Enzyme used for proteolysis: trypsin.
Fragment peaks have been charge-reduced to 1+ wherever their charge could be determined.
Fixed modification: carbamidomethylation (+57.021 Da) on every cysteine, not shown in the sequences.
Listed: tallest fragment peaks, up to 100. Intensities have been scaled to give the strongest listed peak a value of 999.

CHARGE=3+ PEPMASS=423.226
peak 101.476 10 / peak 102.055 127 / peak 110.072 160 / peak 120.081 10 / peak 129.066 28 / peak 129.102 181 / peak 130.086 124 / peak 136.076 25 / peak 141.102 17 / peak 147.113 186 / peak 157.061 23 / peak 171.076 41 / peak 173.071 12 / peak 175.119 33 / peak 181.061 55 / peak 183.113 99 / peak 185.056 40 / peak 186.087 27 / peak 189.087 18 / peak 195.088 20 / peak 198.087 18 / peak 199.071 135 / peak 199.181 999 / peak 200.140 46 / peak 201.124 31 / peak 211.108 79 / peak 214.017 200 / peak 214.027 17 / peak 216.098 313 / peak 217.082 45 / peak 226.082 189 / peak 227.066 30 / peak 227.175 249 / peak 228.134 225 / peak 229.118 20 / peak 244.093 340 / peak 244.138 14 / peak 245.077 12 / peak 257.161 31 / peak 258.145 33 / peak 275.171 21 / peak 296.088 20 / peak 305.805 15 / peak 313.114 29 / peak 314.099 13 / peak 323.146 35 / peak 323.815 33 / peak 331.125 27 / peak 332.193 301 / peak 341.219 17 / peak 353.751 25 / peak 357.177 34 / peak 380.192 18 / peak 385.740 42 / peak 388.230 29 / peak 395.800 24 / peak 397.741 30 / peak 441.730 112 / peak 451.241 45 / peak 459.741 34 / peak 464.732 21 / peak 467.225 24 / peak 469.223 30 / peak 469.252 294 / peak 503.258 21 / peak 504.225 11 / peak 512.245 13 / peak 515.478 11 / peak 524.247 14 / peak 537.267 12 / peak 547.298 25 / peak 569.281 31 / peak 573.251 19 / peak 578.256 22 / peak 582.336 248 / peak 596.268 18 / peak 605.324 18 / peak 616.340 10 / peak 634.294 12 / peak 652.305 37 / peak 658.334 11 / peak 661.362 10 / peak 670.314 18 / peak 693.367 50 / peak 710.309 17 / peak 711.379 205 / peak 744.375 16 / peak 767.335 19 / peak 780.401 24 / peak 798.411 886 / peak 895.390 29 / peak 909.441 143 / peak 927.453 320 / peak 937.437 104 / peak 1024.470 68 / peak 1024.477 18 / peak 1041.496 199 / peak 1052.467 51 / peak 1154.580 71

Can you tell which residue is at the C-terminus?
Lysine (K).

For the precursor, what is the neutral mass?
The m/z less the proton mass (1.00728), all multiplied by 3, is 1266.656 Da.

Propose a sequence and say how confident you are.
1) ILNESELHGQK	high, 99%

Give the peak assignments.
mz,ion
102.055,immonium E
110.072,immonium H
129.102,y1-H2O
130.086,y1-NH3
147.113,y1
186.087,int(GQ)
189.087,int(ES-CO)
195.088,int(HG)
199.071,int(ES-H2O)
199.181,a2
200.140,int(LN-CO)
216.098,int(NE-CO)
217.082,int(ES)
226.082,int(NE-H2O)
227.175,b2
228.134,int(LN)
244.093,int(NE)
257.161,y2-H2O
258.145,y2-NH3
275.171,y2
313.114,int(NES-H2O)
323.146,int(HGQ)
331.125,int(NES)
332.193,y3
341.219,b3
357.177,int(LNE)
380.192,int(ELH)
451.241,y4-H2O
459.741,b8-H2O++
467.225,int(SELH)
469.252,y4
512.245,y9-H2O++
569.281,y10-NH3++
582.336,y5
693.367,y6-H2O
711.379,y6
780.401,y7-H2O
798.411,y7
909.441,y8-H2O
927.453,y8
1024.470,y9-NH3
1041.496,y9
1154.580,y10

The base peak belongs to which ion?
The ion at m/z 199.181 is a2, corresponding to the first 2 residues (IL), charge 1+, minus CO.